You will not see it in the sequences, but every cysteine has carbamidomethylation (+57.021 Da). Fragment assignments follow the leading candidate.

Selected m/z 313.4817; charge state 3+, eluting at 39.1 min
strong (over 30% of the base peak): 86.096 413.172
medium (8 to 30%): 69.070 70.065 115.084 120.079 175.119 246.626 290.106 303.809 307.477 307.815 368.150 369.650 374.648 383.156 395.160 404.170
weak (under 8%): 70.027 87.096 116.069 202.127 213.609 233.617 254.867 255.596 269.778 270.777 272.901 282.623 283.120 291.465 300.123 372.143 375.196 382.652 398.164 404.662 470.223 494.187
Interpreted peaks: -
Candidate peptides: no peptide assigned
Measured neutral mass: 937.423 Da

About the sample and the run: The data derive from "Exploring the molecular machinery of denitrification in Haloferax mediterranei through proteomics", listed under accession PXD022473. Material from Haloferax mediterranei ATCC 33500 was analysed. Recorded for this sample: strain: R-4 (ATCC 33500); material: membrane fraction (detergent micelles); genotype: wild type; treatment: anaerobic with 50 mM nitrate (denitrifying); time: 6 days anaerobic incubation; medium: 20% salt water with 0.5% yeast extract; extract: Triton X-100 solubilised membrane proteins; method: reversed-phase peptide LC, positive ESI QTOF, Auto MS/MS. Proteolysis: trypsin. Method used for fragmentation: CID.